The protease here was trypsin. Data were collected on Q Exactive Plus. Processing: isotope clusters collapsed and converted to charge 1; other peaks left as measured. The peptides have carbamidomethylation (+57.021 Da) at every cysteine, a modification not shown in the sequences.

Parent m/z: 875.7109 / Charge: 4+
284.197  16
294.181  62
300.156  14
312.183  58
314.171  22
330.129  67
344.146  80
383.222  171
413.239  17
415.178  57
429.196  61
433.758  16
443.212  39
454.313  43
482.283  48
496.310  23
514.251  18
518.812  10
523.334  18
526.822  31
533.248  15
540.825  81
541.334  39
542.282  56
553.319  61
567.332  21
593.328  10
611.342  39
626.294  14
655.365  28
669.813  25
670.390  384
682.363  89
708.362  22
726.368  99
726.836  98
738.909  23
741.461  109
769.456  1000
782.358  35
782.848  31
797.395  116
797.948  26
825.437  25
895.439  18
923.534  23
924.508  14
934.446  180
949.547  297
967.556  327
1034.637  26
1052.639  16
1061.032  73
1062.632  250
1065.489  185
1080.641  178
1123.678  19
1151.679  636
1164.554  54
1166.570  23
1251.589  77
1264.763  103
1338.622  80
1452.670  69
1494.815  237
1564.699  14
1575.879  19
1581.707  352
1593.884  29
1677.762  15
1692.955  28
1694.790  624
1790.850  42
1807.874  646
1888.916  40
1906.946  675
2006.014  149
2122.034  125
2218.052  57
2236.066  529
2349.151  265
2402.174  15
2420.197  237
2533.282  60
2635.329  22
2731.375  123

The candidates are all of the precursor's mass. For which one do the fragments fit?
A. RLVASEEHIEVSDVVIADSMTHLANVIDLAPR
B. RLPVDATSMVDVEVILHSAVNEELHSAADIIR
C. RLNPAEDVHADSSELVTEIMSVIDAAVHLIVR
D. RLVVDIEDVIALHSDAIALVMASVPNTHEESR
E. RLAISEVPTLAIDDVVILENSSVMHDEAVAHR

The answer is RLAISEVPTLAIDDVVILENSSVMHDEAVAHR, option E. Series b and y, matched ions: 1 for A, 2 for B, 0 for C, 1 for D and 37 for E.

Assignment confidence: near certain
Matched peaks: b7+ at 769.456 | y17+ at 1906.946 | y16+ at 1807.874 | b11+ at 1151.679 | y15+ at 1694.790 | y20+ at 2236.066 | b6+ at 670.390 | y14+ at 1581.707 | b9+ at 967.556 | b9-H2O+ at 949.547 | y21+ at 2349.151 | b10-H2O+ at 1062.632 | y22+ at 2420.197 | b14+ at 1494.815 | y9+ at 1065.489 | y8+ at 934.446 | b10+ at 1080.641 | y18+ at 2006.014 | y25+ at 2731.375 | y7+ at 797.395 | a7+ at 741.461 | b12+ at 1264.763 | y13++ at 726.836 | y6+ at 682.363 | b10++ at 540.825 | int(IDD) at 344.146 | y12+ at 1338.622 | y11+ at 1251.589 | y19++ at 1061.032 | y13+ at 1452.670 | int(DDV) at 330.129 | y5+ at 553.319 | int(DDVV) at 429.196 | y23+ at 2533.282 | y20-H2O+ at 2218.052 | y10+ at 1164.554 | y4+ at 482.283 | b4+ at 454.313 | y16-NH3+ at 1790.850 | int(IDDV) at 443.212 | int(PTLAID) at 611.342 | y14-H2O++ at 782.358 | y14-NH3++ at 782.848 | b15+ at 1593.884 | b16+ at 1692.955 | y12++ at 669.813 | b14-H2O++ at 738.909 | y21-NH3++ at 1166.570 | int(PTLAI) at 496.310 | int(DVV) at 314.171 | b11-H2O++ at 567.332 | a11+ at 1123.678 | b15-H2O+ at 1575.879 | b5-H2O+ at 523.334 | y16-H2O++ at 895.439 | int(LAID) at 413.239 | a10+ at 1052.639 | b8++ at 433.758 | y15-NH3+ at 1677.762 | y9++ at 533.248 | y22-H2O+ at 2402.174 | int(AID) at 300.156 | y11++ at 626.294